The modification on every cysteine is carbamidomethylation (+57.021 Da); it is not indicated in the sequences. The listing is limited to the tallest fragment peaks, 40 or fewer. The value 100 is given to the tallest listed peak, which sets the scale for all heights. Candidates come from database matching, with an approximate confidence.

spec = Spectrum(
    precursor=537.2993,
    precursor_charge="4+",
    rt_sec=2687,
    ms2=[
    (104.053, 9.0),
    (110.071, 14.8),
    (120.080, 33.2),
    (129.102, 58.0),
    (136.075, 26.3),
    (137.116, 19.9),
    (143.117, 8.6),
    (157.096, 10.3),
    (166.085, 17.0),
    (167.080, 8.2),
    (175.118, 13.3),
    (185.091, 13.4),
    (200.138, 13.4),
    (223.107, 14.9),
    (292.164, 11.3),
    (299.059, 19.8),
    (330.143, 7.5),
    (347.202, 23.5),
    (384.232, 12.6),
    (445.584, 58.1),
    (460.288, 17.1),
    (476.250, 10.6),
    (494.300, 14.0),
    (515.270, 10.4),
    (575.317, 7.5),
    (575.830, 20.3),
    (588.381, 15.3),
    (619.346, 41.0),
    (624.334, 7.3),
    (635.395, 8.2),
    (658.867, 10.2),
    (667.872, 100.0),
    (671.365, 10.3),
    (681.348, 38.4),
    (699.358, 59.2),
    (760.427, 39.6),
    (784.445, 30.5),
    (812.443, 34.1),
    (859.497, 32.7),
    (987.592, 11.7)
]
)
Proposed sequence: NIRMPSLPSYKVGDKIATR (near certain, 99%)
Monoisotopic mass: 2145.1728 Da
Bond coverage: 13 of 18
Taxon: Homo sapiens
Neutral mass: 2145.168 Da
Order taken from the database: N1-R3, P5-S6, G13-D14, A17-T18
Peaks accounted for:
175.118: y1
347.202: y3
460.288: y4
588.381: y5
760.427: y7
859.497: y8
987.592: y9
494.300: y9^2
575.830: y10^2
619.346: y11^2
667.872: y12^2
445.584: y12^3
384.232: b3
515.270: b4
699.358: b6
812.443: b7
658.867: y12-H2O^2
681.348: b6-H2O
200.138: a2
671.365: a6
784.445: a7
129.102: VG-CO internal
157.096: VG internal
167.080: PS-H2O internal
185.091: PS internal
292.164: YK internal
476.250: PSYK internal
575.317: PSYKV internal
104.053: imm. M
136.075: imm. Y

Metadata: The sample under study is from Homo sapiens. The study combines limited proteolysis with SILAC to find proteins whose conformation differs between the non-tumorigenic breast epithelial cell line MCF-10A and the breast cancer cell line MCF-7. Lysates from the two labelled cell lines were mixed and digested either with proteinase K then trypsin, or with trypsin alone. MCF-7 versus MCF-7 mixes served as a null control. The sample: material: cell lysate; method: SILAC, Q Exactive; silac pair: MCF-10A vs MCF-7. MS2 fragmentation method: HCD.